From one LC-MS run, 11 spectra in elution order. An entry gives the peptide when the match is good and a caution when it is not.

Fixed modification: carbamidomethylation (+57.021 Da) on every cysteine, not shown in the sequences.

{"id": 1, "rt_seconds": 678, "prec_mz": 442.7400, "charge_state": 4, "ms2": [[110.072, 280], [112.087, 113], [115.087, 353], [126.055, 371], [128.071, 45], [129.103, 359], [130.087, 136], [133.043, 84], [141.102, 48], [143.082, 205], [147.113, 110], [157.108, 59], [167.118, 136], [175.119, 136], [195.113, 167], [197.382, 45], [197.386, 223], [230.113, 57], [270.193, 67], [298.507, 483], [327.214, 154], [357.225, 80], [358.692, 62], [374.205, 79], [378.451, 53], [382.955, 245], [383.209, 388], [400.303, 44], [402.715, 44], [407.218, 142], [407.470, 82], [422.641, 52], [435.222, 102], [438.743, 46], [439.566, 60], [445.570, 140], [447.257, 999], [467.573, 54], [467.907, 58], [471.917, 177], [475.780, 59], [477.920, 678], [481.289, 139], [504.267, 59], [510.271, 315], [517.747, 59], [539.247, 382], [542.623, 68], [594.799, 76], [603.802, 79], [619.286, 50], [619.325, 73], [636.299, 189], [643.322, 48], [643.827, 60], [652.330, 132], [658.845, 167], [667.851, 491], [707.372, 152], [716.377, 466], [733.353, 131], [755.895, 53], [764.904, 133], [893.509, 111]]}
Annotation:
| m/z | ion |
|---|---|
| 147.113 | y(1) +K |
| 893.509 | y(7) |
| 447.257 | y(7)++ |
| 298.507 | y(7)+++ |
| 619.325 | y(10)++ +TQN[Deamidated] |
| 667.851 | y(11)++ +P |
| 445.570 | y(11)+++ |
| 716.377 | y(12)++ +P |
| 477.920 | y(12)+++ |
| 764.904 | y(13)++ +P |
| 510.271 | y(13)+++ |
| 382.955 | y(13)++++ |
| 542.623 | y(14)+++ +P |
| 407.218 | y(14)++++ |
| 143.082 | b(2) +AA |
| 129.103 | y(1)-H2O |
| 130.087 | y(1)-NH3 |
| 438.743 | y(7)-NH3++ |
| 658.845 | y(11)-H2O++ |
| 707.372 | y(12)-H2O++ |
| 755.895 | y(13)-H2O++ |
| 115.087 | a(2) |
| 167.118 | PP-CO internal |
| 195.113 | PP internal |
| 230.113 | TQ internal |
| 539.247 | PPTQN[Deamidated] internal |
| 636.299 | PPPTQN[Deamidated] internal |
| 110.072 | imm H |
| 112.087 | imm R-NH3 |
| 383.209 | y(13)++++ M+1 |
| 407.470 | y(14)++++ M+1 |
Candidate: AAPPPPTQN[Deamidated]HRRPAEK
Match probability: 0.55
Also possible: AAPPPPTQ[Deamidated]NHRRPAEK (prob. 0.35)
The site of the modification is ambiguous.
Observed mass: 1766.931 Da

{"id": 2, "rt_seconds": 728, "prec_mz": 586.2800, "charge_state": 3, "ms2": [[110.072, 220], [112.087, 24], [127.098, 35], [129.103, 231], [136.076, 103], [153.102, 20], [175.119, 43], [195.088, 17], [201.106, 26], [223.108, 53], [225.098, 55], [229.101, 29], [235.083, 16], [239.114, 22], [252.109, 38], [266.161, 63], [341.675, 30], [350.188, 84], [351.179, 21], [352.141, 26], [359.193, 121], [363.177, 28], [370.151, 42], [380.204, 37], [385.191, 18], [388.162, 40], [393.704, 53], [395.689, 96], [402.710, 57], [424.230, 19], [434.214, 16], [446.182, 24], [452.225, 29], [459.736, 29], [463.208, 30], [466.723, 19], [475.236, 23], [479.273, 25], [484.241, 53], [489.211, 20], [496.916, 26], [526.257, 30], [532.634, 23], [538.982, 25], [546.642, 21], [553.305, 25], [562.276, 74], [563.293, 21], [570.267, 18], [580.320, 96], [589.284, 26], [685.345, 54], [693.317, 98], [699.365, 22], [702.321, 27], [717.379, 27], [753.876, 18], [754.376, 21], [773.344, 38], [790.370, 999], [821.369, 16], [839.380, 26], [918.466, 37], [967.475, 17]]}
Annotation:
| m/z | ion |
|---|---|
| 175.119 | y(1) +R |
| 463.208 | y(3) +CQ |
| 562.276 | y(4) +V |
| 693.317 | y(5) +M |
| 790.370 | y(6) +P |
| 395.689 | y(6)++ |
| 918.466 | y(7) +K |
| 459.736 | y(7)++ |
| 685.345 | y(11)++ |
| 753.876 | y(12)++ +H |
| 388.162 | b(3) +YSH |
| 489.211 | b(4) +T |
| 702.321 | b(6) +VN |
| 839.380 | b(7) +H |
| 967.475 | b(8) +K |
| 484.241 | b(8)++ |
| 446.182 | y(3)-NH3 |
| 773.344 | y(6)-NH3 |
| 370.151 | b(3)-H2O |
| 570.267 | b(5)-H2O |
| 821.369 | b(7)-H2O |
| 475.236 | b(8)-H2O++ |
| 589.284 | b(10)-H2O++ |
| 223.108 | a(2) |
| 201.106 | PM-CO internal |
| 225.098 | SH internal |
| 229.101 | PM internal |
| 239.114 | HT internal |
| 252.109 | NH internal |
| 266.161 | HK internal |
| 351.179 | VNH internal |
| 380.204 | NHK internal |
| 452.225 | HTVN internal |
| 479.273 | VNHK internal |
| 110.072 | imm H |
| 112.087 | imm R-NH3 |
| 136.076 | imm Y |
| 754.376 | y(12)++ M+1 |
Candidate: YSHTVNHKPMVCQR
Match probability: 0.90
Also possible: none in contention
Intensity explained: 70% | Observed mass: 1755.818 Da

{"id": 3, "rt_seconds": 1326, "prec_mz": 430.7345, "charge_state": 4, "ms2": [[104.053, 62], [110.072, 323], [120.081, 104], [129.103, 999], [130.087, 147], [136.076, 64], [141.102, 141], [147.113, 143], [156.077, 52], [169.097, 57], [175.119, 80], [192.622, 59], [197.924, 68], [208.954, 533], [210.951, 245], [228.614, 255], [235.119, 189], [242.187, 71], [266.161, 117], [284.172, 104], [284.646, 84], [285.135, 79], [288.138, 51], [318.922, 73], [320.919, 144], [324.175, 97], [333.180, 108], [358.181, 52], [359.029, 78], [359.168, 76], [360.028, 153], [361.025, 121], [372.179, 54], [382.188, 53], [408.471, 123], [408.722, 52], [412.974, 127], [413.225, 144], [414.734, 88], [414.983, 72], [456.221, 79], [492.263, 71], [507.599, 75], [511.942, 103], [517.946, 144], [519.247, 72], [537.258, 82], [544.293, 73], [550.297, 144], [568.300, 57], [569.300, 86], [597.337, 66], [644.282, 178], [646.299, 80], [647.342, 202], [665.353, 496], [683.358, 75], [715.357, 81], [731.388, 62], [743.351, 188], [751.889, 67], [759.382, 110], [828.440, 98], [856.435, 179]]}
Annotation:
| m/z | ion |
|---|---|
| 147.113 | y(1) +K |
| 284.172 | y(2) +H |
| 568.300 | y(4) +HF |
| 665.353 | y(5) +P |
| 333.180 | y(5)++ |
| 597.337 | y(10)++ |
| 517.946 | y(13)+++ +SRN[Deamidated] |
| 550.297 | y(14)+++ +P |
| 412.974 | y(14)++++ |
| 169.097 | b(2) +AP |
| 129.103 | y(1)-H2O |
| 130.087 | y(1)-NH3 |
| 266.161 | y(2)-H2O |
| 141.102 | a(2) |
| 288.138 | GMV internal |
| 359.168 | SRN[Deamidated] internal |
| 382.188 | PHF internal |
| 456.221 | PSRN[Deamidated] internal |
| 519.247 | PHFH internal |
| 644.282 | PSRN[Deamidated]GM internal |
| 104.053 | imm M |
| 110.072 | imm H |
| 120.081 | imm F |
| 413.225 | y(14)++++ M+1 |
Candidate: APSRN[Deamidated]GMVLKPHFHK
Match probability: 0.99
Also possible: none in contention
Intensity explained: 47% | Observed mass: 1718.909 Da

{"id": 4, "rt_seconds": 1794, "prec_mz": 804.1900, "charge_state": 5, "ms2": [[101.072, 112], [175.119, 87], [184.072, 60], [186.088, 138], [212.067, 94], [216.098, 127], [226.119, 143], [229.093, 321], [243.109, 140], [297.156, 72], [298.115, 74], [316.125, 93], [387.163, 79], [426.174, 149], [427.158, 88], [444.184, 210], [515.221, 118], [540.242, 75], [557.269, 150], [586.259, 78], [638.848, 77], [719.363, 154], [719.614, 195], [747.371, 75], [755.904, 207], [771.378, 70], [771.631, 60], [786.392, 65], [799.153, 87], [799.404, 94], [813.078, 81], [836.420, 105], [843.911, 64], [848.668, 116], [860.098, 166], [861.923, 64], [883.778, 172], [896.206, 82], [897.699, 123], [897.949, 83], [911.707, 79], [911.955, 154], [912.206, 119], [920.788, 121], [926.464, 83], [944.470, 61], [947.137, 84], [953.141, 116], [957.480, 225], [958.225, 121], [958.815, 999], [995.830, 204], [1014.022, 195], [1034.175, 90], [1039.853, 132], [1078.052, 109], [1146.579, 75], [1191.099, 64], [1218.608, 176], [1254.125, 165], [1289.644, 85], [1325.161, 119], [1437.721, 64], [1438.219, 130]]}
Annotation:
| m/z | ion |
|---|---|
| 175.119 | y(1) +R |
| 638.848 | y(12)++ |
| 755.904 | y(14)++ +PH |
| 957.480 | y(18)++ |
| 1014.022 | y(19)++ +L |
| 1078.052 | y(20)++ +Q |
| 1146.579 | y(21)++ +H |
| 1218.608 | y(23)++ +GS |
| 1254.125 | y(24)++ +A |
| 836.420 | y(24)+++ |
| 1289.644 | y(25)++ +A |
| 860.098 | y(25)+++ |
| 1325.161 | y(26)++ +A |
| 883.778 | y(26)+++ |
| 926.464 | y(27)+++ +Q |
| 1437.721 | y(28)++ +P |
| 958.815 | y(28)+++ |
| 1039.853 | y(30)+++ +N[Deamidated]Q |
| 229.093 | b(2) +NN |
| 316.125 | b(3) +S |
| 444.184 | b(4) +Q |
| 557.269 | b(5) +I |
| 212.067 | b(2)-NH3 |
| 298.115 | b(3)-H2O |
| 426.174 | b(4)-H2O |
| 427.158 | b(4)-NH3 |
| 540.242 | b(5)-NH3 |
| 186.088 | GQ internal |
| 216.098 | SQ internal |
| 226.119 | QP internal |
| 297.156 | PQA internal |
| 101.072 | imm Q |
| 1438.219 | y(28)++ M+1 |
Candidate: NNSQIASGQN[Deamidated]QPQAAAGSHQLSMGQPHNAAGPSPHTLRR
Match probability: 0.25
Also possible: NNSQIASGQ[Deamidated]NQPQAAAGSHQLSMGQPHNAAGPSPHTLRR (prob. 0.15); NNSQIASGQNQ[Deamidated]PQAAAGSHQLSMGQPHNAAGPSPHTLRR (prob. 0.15); NNSQIASGQNQPQAAAGSHQLSMGQPHNAAGPSPHTLRR picked at isotope +1 (prob. 0.15); anything else (prob. 0.30)
Observed mass: 4015.914 Da

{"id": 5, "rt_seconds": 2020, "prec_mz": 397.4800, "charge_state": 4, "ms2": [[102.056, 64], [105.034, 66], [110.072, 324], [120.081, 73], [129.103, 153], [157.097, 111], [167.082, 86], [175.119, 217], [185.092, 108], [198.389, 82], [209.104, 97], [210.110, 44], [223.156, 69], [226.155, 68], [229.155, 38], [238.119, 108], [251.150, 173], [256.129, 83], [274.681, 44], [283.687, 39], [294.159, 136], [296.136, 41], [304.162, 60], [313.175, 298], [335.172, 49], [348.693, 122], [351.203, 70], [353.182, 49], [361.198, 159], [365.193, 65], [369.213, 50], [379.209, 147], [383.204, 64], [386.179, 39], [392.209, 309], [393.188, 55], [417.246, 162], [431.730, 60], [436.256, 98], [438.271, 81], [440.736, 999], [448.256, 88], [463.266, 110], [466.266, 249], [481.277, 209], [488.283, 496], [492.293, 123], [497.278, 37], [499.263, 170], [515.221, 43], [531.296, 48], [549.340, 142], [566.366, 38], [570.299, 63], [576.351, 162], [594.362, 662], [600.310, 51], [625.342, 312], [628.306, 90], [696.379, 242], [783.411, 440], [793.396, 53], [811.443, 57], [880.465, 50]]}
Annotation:
| m/z | ion |
|---|---|
| 175.119 | y(1) +R |
| 304.162 | y(2) +E |
| 417.246 | y(3) +I |
| 488.283 | y(4) +A |
| 625.342 | y(5) +H |
| 313.175 | y(5)++ |
| 696.379 | y(6) +A |
| 348.693 | y(6)++ |
| 783.411 | y(7) +S |
| 392.209 | y(7)++ |
| 880.465 | y(8) +P |
| 440.736 | y(8)++ |
| 294.159 | y(8)+++ |
| 497.278 | y(9)++ +L |
| 226.155 | b(2) +KP |
| 481.277 | b(5) +PGT |
| 594.362 | b(6) +L |
| 383.204 | y(7)-H2O++ |
| 431.730 | y(8)-H2O++ |
| 463.266 | b(5)-H2O |
| 576.351 | b(6)-H2O |
| 566.366 | a(6) |
| 157.097 | PS-CO internal |
| 167.082 | PS-H2O internal |
| 185.092 | PS internal |
| 209.104 | AH internal |
| 238.119 | PGT-H2O internal |
| 256.129 | PGT internal |
| 296.136 | SAH internal |
| 353.182 | PPGT internal |
| 369.213 | PGTL internal |
| 393.188 | PSAH internal |
| 466.266 | PPGTL internal |
| 102.056 | imm E |
| 110.072 | imm H |
Candidate: KPPGTLLPSAHAIER
Match probability: 0.99
Also possible: none in contention
Intensity explained: 73% | Observed mass: 1585.891 Da

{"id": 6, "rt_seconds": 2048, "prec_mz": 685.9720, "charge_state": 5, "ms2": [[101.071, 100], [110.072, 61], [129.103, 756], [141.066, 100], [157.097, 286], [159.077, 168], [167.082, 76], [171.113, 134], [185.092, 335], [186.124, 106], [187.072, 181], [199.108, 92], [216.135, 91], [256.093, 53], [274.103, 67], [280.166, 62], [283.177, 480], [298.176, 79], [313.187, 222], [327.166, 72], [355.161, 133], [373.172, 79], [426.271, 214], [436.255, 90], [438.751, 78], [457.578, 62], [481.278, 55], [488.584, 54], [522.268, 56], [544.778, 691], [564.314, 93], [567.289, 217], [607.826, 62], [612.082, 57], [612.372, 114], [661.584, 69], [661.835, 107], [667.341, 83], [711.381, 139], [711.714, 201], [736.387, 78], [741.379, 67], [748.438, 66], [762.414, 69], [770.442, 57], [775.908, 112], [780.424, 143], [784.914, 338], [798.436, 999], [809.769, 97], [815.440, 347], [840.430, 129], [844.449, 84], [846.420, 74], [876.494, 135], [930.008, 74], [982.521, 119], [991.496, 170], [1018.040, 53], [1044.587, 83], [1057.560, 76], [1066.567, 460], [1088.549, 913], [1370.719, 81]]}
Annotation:
| m/z | ion |
|---|---|
| 567.289 | y(5) |
| 991.496 | y(9) |
| 1088.549 | y(10) +P |
| 544.778 | y(10)++ |
| 1370.719 | y(13) +PGK |
| 457.578 | y(13)+++ |
| 736.387 | y(14)++ +T |
| 784.914 | y(15)++ +P |
| 1018.040 | y(19)++ |
| 1066.567 | y(20)++ +P |
| 711.381 | y(20)+++ |
| 815.440 | y(23)+++ +PSK |
| 844.449 | y(24)+++ +S |
| 187.072 | b(2) +GE |
| 274.103 | b(3) +S |
| 373.172 | b(4) +V |
| 798.436 | b(8) |
| 982.521 | b(10) +PS |
| 129.103 | y(1)-H2O |
| 775.908 | y(15)-H2O++ |
| 840.430 | y(16)-NH3++ |
| 1057.560 | y(20)-H2O++ |
| 256.093 | b(3)-H2O |
| 355.161 | b(4)-H2O |
| 667.341 | b(7)-H2O |
| 780.424 | b(8)-H2O |
| 159.077 | a(2) |
| 770.442 | a(8) |
| 157.097 | PS-CO internal |
| 167.082 | PS-H2O internal |
| 171.113 | PT-CO internal |
| 185.092 | PS internal |
| 186.124 | GK internal |
| 199.108 | PT internal |
| 216.135 | SK internal |
| 280.166 | PSL-H2O internal |
| 283.177 | PGK internal |
| 298.176 | PSL internal |
| 313.187 | KPS internal |
| 327.166 | QPT internal |
| 426.271 | KPSL internal |
| 436.255 | PPIQ internal |
| 481.278 | PTPGK internal |
| 522.268 | PPAQQ internal |
| 564.314 | PPIQQ internal |
| 101.071 | imm Q |
| 110.072 | imm H |
| 711.714 | y(20)+++ M+1 |
Candidate: GESVKPSLPSPSKPPIQQPTPGKPPAQQPGHEK
Match probability: 0.90
Also possible: none in contention
Intensity explained: 88% | Observed mass: 3424.824 Da

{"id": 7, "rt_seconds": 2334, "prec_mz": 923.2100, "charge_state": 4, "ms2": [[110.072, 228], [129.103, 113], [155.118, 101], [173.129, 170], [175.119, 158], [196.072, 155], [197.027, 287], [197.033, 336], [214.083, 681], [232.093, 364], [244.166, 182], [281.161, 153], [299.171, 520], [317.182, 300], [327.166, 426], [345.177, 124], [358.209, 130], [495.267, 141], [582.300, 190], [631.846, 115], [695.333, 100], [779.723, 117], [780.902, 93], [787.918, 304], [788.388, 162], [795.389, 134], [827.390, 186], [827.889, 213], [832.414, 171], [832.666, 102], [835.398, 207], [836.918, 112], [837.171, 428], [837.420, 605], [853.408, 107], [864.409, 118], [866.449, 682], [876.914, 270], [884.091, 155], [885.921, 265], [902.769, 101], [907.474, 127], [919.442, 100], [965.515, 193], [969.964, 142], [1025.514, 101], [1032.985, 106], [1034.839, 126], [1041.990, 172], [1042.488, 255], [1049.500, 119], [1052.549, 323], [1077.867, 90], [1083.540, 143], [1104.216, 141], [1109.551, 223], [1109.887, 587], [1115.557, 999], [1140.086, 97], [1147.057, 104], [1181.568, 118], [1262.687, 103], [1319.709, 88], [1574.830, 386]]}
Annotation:
| m/z | ion |
|---|---|
| 244.166 | y(2) +PK |
| 358.209 | y(3) +N |
| 495.267 | y(4) +H |
| 582.300 | y(5) +S |
| 866.449 | y(8) +GNI |
| 965.515 | y(9) +V |
| 1052.549 | y(10) +S |
| 1262.687 | y(12) +PL |
| 631.846 | y(12)++ |
| 1319.709 | y(13) +G |
| 1574.830 | y(16) +PAS |
| 787.918 | y(16)++ |
| 1140.086 | y(22)++ |
| 1025.514 | y(29)+++ |
| 1083.540 | y(31)+++ +SS |
| 232.093 | b(3) +GSS |
| 345.177 | b(4) +I |
| 129.103 | y(1)-H2O |
| 214.083 | b(3)-H2O |
| 327.166 | b(4)-H2O |
| 1049.500 | b(20)-H2O++ |
| 317.182 | a(4) |
| 110.072 | imm H |
Candidate: GSSIPSSSFHTSVHHQ[Deamidated]SIHTPASGPLSVGNISHNPK
Match probability: 0.60
Also possible: GSSIPSSSFHTSVHHQSIHTPASGPLSVGNISHNPK picked at isotope +1 (prob. 0.30)
The 1 Da shift has two readings: isotope or deamidation.
Observed mass: 3688.811 Da

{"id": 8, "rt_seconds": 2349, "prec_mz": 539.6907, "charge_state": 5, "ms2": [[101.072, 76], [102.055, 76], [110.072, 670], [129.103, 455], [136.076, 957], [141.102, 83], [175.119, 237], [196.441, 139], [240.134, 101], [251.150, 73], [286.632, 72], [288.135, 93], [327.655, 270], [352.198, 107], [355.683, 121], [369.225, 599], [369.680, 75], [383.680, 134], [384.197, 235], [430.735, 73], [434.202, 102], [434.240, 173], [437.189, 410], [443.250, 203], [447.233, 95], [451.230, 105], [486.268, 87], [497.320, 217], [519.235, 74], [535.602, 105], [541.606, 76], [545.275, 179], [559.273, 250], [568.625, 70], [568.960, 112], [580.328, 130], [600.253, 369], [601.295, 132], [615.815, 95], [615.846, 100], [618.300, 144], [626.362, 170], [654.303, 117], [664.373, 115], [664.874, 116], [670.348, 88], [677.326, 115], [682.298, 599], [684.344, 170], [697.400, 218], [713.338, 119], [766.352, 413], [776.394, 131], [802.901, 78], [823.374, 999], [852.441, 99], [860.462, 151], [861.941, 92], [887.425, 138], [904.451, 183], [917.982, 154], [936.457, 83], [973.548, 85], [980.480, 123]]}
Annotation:
| m/z | ion |
|---|---|
| 175.119 | y(1) +R |
| 369.225 | y(3) +PP |
| 497.320 | y(4) +K |
| 626.362 | y(5) +E |
| 697.400 | y(6) +A |
| 860.462 | y(7) +Y |
| 430.735 | y(7)++ |
| 973.548 | y(8) +L |
| 580.328 | y(10)++ +SV |
| 615.846 | y(11)++ +A |
| 664.373 | y(12)++ +P |
| 443.250 | y(12)+++ |
| 486.268 | b(4) |
| 601.295 | b(5) +D |
| 369.680 | b(6)++ +H |
| 434.202 | b(7)++ +E |
| 980.480 | b(8) +L |
| 559.273 | b(9)++ +H |
| 615.815 | b(10)++ +I |
| 684.344 | b(11)++ +H |
| 541.606 | b(14)+++ +PAS |
| 917.982 | b(16)++ +VL |
| 352.198 | y(3)-NH3 |
| 802.901 | b(14)-H2O++ |
| 852.441 | b(15)-H2O++ |
| 251.150 | LH internal |
| 102.055 | imm E |
| 110.072 | imm H |
| 136.076 | imm Y |
| 664.874 | y(12)++ M+1 |
Candidate: TIRDDHELHIHPASVLYAEKPPR
Match probability: 0.99
Also possible: none in contention
Intensity explained: 46% | Observed mass: 2693.417 Da

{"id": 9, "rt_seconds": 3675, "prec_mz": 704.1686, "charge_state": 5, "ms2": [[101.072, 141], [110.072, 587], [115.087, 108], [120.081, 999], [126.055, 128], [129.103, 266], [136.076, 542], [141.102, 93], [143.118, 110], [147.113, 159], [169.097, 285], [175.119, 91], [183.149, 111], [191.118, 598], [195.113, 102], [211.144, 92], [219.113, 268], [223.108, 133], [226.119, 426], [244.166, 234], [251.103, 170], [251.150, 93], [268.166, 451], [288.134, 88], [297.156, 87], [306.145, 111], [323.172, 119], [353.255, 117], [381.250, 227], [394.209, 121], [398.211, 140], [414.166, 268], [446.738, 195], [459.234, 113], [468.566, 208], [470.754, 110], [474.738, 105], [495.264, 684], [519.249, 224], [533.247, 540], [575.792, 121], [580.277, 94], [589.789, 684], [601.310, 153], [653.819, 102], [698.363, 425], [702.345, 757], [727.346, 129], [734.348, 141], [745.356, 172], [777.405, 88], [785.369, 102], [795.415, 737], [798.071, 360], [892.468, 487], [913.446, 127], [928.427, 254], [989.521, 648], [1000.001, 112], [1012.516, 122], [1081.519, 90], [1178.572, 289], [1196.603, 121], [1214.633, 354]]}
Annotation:
| m/z | ion |
|---|---|
| 147.113 | y(1) +K |
| 601.310 | y(5) |
| 698.363 | y(6) +P |
| 795.415 | y(7) +P |
| 398.211 | y(7)++ |
| 892.468 | y(8) +P |
| 446.738 | y(8)++ |
| 989.521 | y(9) +P |
| 495.264 | y(9)++ |
| 1214.633 | y(11) +PQ |
| 1000.001 | y(18)++ |
| 1196.603 | y(22)++ |
| 798.071 | y(22)+++ |
| 219.113 | b(2) +AF |
| 306.145 | b(3) +S |
| 745.356 | b(6) +YYL |
| 913.446 | b(8) +PA |
| 1012.516 | b(9) +V |
| 129.103 | y(1)-H2O |
| 288.134 | b(3)-H2O |
| 727.346 | b(6)-H2O |
| 191.118 | a(2) |
| 141.102 | PA-CO internal |
| 169.097 | PA internal |
| 183.149 | LP-CO internal |
| 195.113 | PP internal |
| 211.144 | LP internal |
| 223.108 | SY-CO internal |
| 226.119 | PQ internal |
| 251.103 | SY internal |
| 251.150 | HL internal |
| 268.166 | PAV internal |
| 297.156 | PQA internal |
| 323.172 | PPQ internal |
| 381.250 | LPAV internal |
| 394.209 | PPQA internal |
| 414.166 | SYY internal |
| 101.072 | imm Q |
| 110.072 | imm H |
| 120.081 | imm F |
| 136.076 | imm Y |
Candidate: AFSYYLPAVLPPQAPQDGHHLPQPPPPPYGHK
Match probability: 0.90
Also possible: none in contention
Intensity explained: 71% | Observed mass: 3515.807 Da

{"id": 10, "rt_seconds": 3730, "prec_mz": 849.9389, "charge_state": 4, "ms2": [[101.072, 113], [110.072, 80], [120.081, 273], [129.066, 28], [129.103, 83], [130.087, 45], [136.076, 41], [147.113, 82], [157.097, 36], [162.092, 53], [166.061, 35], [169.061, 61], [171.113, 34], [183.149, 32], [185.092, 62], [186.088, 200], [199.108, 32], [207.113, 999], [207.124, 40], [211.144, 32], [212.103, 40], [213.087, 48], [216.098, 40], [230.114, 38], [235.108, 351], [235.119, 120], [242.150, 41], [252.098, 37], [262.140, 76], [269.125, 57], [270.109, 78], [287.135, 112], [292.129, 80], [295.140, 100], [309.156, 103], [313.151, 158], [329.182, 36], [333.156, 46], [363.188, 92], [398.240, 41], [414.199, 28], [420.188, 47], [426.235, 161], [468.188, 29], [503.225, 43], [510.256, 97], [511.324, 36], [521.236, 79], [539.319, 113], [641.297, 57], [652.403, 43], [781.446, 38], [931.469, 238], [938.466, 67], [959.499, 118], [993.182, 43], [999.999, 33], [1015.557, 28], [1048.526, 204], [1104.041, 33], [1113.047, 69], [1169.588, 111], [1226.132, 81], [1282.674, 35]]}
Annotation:
| m/z | ion |
|---|---|
| 147.113 | y(1) +K |
| 262.140 | y(2) +D |
| 363.188 | y(3) +T |
| 510.256 | y(4) +F |
| 641.297 | y(5) +M |
| 938.466 | y(8) +SPL |
| 931.469 | y(17)++ |
| 999.999 | y(18)++ +H |
| 1048.526 | y(19)++ +P |
| 1113.047 | y(20)++ +E |
| 1169.588 | y(21)++ +I |
| 1226.132 | y(22)++ +L |
| 1282.674 | y(23)++ +L |
| 959.499 | y(26)+++ +PSQ |
| 993.182 | y(27)+++ +T |
| 235.108 | b(2) +SF |
| 292.129 | b(3) +G |
| 420.188 | b(4) +Q |
| 521.236 | b(5) +T |
| 129.103 | y(1)-H2O |
| 130.087 | y(1)-NH3 |
| 1104.041 | y(20)-H2O++ |
| 503.225 | b(5)-H2O |
| 207.113 | a(2) |
| 157.097 | PS-CO internal |
| 171.113 | TP-CO internal |
| 183.149 | PL-CO internal |
| 185.092 | PS internal |
| 186.088 | GQ internal |
| 199.108 | TP internal |
| 207.124 | PH-CO internal |
| 211.144 | PL internal |
| 212.103 | QT-H2O internal |
| 216.098 | SQ internal |
| 230.114 | QT internal |
| 235.119 | PH internal |
| 242.150 | QL internal |
| 269.125 | GQT-H2O internal |
| 287.135 | GQT internal |
| 295.140 | PSQ-H2O internal |
| 313.151 | PSQ internal |
| 329.182 | SQL internal |
| 333.156 | FGQ internal |
| 414.199 | QTPS internal |
| 426.235 | PSQL internal |
| 539.319 | PSQLL internal |
| 652.403 | PSQLLI internal |
| 101.072 | imm Q |
| 110.072 | imm H |
| 120.081 | imm F |
Candidate: SFGQTPSQLLIEPHPPRGSAMQVSPLMFTDK
Match probability: 0.99
Also possible: none in contention
Intensity explained: 89% | Observed mass: 3395.726 Da

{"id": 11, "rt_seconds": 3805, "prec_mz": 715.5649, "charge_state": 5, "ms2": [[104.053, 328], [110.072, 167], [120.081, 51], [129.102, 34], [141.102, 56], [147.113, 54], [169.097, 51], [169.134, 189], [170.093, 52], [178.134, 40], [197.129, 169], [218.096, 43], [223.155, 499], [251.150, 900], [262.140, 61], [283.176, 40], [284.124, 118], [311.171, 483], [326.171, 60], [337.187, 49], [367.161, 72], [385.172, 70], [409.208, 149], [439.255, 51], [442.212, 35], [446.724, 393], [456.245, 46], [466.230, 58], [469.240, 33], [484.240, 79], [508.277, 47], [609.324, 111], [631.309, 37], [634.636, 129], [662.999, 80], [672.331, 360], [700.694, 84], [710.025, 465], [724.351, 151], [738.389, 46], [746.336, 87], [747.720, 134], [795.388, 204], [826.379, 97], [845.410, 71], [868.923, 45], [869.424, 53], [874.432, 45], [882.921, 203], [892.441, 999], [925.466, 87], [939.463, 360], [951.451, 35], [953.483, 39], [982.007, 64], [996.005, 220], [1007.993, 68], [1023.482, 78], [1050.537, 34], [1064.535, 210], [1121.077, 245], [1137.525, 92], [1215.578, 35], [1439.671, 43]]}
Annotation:
| m/z | ion |
|---|---|
| 147.113 | y(1) +K |
| 262.140 | y(2) +D |
| 409.208 | y(3) +F |
| 508.277 | y(4) +V |
| 609.324 | y(5) +T |
| 724.351 | y(6) +D |
| 795.388 | y(7) +A |
| 892.441 | y(8) +P |
| 446.724 | y(8)++ |
| 1023.482 | y(9) +M |
| 1137.525 | y(10) +N |
| 251.150 | b(2) +HL |
| 953.483 | b(9) |
| 845.410 | b(15)++ |
| 951.451 | b(17)++ +PD |
| 634.636 | b(17)+++ |
| 1007.993 | b(18)++ +L |
| 672.331 | b(18)+++ |
| 1064.535 | b(19)++ +L |
| 710.025 | b(19)+++ |
| 1121.077 | b(20)++ +I |
| 747.720 | b(20)+++ |
| 129.102 | y(1)-H2O |
| 223.155 | a(2) |
| 141.102 | PA-CO internal |
| 169.097 | PA internal |
| 169.134 | PV-CO internal |
| 197.129 | PV internal |
| 284.124 | PAD internal |
| 311.171 | PVN internal |
| 326.171 | PDL internal |
| 385.172 | PADT internal |
| 439.255 | PDLL internal |
| 442.212 | PVNM internal |
| 469.240 | PASNV internal |
| 484.240 | PADTV internal |
| 631.309 | PADTVF internal |
| 104.053 | imm M |
| 110.072 | imm H |
| 120.081 | imm F |
Candidate: HLPASNVSFLHFDSHPDLLIPVNMPADTVFDK
Match probability: 0.99
Also possible: none in contention
Intensity explained: 79% | Observed mass: 3572.788 Da

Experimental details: The sample was sourced from Homo sapiens. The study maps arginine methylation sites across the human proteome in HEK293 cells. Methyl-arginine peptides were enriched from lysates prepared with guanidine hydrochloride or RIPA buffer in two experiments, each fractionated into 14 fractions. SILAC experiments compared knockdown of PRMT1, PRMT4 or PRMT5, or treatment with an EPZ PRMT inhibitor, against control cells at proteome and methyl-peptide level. Proteolytic enzyme: trypsin. Frag. method: HCD.